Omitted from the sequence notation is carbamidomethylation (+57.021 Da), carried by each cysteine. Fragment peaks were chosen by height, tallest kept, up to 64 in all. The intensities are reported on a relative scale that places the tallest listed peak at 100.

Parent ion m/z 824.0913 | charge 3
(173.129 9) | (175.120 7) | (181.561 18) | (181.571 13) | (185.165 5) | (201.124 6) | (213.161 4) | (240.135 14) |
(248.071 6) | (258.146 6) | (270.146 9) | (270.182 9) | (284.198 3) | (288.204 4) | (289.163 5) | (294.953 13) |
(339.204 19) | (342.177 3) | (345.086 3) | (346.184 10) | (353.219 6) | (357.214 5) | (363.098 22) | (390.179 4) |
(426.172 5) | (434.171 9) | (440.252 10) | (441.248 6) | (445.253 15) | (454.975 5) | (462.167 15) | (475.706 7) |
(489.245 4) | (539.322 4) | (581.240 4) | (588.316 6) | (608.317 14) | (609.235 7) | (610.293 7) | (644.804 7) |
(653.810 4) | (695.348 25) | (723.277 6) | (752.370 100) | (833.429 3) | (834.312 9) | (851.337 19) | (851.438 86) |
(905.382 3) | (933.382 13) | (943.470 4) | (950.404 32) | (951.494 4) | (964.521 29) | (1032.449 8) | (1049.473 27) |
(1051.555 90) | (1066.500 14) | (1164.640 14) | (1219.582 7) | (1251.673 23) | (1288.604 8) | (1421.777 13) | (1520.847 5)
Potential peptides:
- CSDVFNQVVK[+42.0106]SISIVGSYVGNR 99%
PTMs: acetylation on K10; Formula: C107H172N30O35S; Calculated mass: 2469.2322 Da; Share of listed intensity explained: 85%; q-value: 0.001; Source protein: Alcohol dehydrogenase 1 (ADH1, P00330); Location: 278-299; Species: Saccharomyces cerevisiae; Observed mass: 2469.252 Da; Cleavage: one end was not made by the enzyme
Identified fragments:
| m/z | ion |
|---|---|
| 173.129 | int(SI-CO) |
| 175.120 | y1+ |
| 185.165 | int(IV-CO) |
| 201.124 | int(SI) |
| 213.161 | int(IV) |
| 240.135 | int(K[+42.0106]S-H2O) |
| 248.071 | b2+ |
| 258.146 | int(K[+42.0106]S) |
| 270.182 | int(VK[+42.0106]) |
| 289.163 | y2+ |
| 339.204 | int(VK[+42.0106]S-H2O) |
| 342.177 | int(NQV) |
| 345.086 | b3-H2O+ |
| 346.184 | y3+ |
| 357.214 | int(VK[+42.0106]S) |
| 363.098 | b3+ |
| 390.179 | int(FNQ) |
| 434.171 | a4+ |
| 441.248 | int(NQVV) |
| 445.253 | y4+ |
| 462.167 | b4+ |
| 489.245 | int(VFNQ) |
| 581.240 | a5+ |
| 608.317 | y5+ |
| 609.235 | b5+ |
| 610.293 | b10++ |
| 644.804 | b11-H2O++ |
| 653.810 | b11++ |
| 695.348 | y6+ |
| 723.277 | b6+ |
| 752.370 | y7+ |
| 833.429 | y8-H2O+ |
| 834.312 | b7-NH3+ |
| 851.337 | b7+ |
| 851.438 | y8+ |
| 933.382 | b8-NH3+ |
| 950.404 | b8+ |
| 964.521 | y9+ |
| 1032.449 | b9-NH3+ |
| 1049.473 | b9+ |
| 1051.555 | y10+ |
| 1164.640 | y11+ |
| 1219.582 | b10+ |
| 1251.673 | y12+ |
| 1288.604 | b11-H2O+ |
| 1421.777 | y13+ |
| 1520.847 | y14+ |

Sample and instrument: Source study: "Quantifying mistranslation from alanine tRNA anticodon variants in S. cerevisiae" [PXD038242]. The sample is from Saccharomyces cerevisiae. Recorded for this sample: material: cells; medium: medium lacking leucine and uracil. The proteins underwent trypsin digestion. MS2 spectra: HCD, acquired on Orbitrap Eclipse.